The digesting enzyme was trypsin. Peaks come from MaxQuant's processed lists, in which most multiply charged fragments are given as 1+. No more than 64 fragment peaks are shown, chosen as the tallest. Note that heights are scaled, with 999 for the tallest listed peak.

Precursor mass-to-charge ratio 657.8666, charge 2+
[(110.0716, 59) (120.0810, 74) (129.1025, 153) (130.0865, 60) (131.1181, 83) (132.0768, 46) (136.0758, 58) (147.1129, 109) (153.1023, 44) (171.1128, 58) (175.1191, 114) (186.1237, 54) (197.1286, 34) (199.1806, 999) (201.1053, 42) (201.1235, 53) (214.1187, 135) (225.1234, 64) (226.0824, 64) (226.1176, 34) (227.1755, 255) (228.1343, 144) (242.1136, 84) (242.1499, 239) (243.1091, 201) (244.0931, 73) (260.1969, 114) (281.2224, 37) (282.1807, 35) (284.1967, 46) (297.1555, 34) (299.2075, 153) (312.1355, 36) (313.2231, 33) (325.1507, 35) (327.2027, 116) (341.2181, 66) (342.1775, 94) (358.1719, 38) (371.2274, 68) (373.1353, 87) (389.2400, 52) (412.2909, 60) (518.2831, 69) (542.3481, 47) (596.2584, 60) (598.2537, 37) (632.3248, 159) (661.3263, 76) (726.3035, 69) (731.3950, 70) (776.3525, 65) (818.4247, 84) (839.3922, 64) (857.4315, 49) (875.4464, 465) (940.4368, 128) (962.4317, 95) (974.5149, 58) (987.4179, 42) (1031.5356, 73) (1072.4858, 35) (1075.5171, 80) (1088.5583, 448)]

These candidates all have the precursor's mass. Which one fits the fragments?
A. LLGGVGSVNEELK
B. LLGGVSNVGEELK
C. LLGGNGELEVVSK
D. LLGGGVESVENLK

A (LLGGVGSVNEELK). b and y ions matched to peaks: 14 for A, 11 for B, 7 for C and 9 for D.

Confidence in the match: 0.99
Annotated peaks: y1 147.1129, y2 260.1969, y3 389.2400, y4 518.2831, y5 632.3248, y6 731.3950, y7 818.4247, y8 875.4464, y9 974.5149, y10 1031.5356, y11 1088.5583, b2 227.1755, b3 284.1967, b4 341.2181, y1-18 129.1025, y1-17 130.0865, y3-18 371.2274, y8-18 857.4315, a2 199.1806, a4 313.2231, internal LG 171.1128, internal VN-28 186.1237, internal VN 214.1187, internal NE-18 226.0824, internal LGG 228.1343, internal NE 244.0931, internal LGGV 327.2027, internal GSVN 358.1719, internal NEE 373.1353